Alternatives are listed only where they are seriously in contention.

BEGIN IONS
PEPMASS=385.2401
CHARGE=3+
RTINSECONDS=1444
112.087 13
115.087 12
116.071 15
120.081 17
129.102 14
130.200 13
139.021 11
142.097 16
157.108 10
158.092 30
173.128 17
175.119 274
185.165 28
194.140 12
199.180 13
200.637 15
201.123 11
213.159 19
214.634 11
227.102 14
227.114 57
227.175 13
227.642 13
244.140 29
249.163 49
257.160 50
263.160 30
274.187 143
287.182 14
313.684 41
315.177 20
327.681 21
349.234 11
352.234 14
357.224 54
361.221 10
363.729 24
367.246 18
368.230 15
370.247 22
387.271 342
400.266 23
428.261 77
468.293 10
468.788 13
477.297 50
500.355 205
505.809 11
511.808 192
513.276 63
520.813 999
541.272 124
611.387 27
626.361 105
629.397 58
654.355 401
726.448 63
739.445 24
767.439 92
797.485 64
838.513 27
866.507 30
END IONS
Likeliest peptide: ISRAPEILVR - 99%
Modifications: none | Precursor error: +0.5 ppm | Cleavages seen: 9 of 9 | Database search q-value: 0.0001 | Protein match: Myomesin-2 (MYOM2, P54296) | Protein positions: 150-159 | Organism: Homo sapiens | Neutral mass: 1152.698 Da | Order taken from the database: none
Fragment matches: 175.12 is y1 | 274.19 is y2 | 387.27 is y3 | 194.14 is y3²⁺ | 500.36 is y4 | 629.40 is y5 | 726.45 is y6 | 363.73 is y6²⁺ | 797.49 is y7 | 477.30 is y8²⁺ | 520.81 is y9²⁺ | 201.12 is b2 | 357.22 is b3 | 428.26 is b4 | 214.63 is b4²⁺ | 263.16 is b5²⁺ | 654.36 is b6 | 327.68 is b6²⁺ | 767.44 is b7 | 157.11 is y1-H2O | 158.09 is y1-NH3 | 257.16 is y2-NH3 | 370.25 is y3-NH3 | 611.39 is y5-H2O | 468.29 is y8-H2O²⁺ | 468.79 is y8-NH3²⁺ | 511.81 is y9-H2O²⁺ | 173.13 is a2 | 400.27 is a4 | 626.36 is a6 | 739.45 is a7 | 185.17 is int LV-CO | 199.18 is int IL-CO | 213.16 is int LV | 227.10 is int PE | 227.18 is int IL | 244.14 is int SR | 315.18 is int SRA | 112.09 is R-NH3 immonium

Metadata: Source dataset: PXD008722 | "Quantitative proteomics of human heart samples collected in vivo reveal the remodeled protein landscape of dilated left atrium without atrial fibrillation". The sample comes from Homo sapiens. Sample details: material: right atrium biopsy; clinical group: mitral valve regurgitation; fraction: 8. Digestion was done with trypsin. Instrument and fragmentation method: Q Exactive, HCD.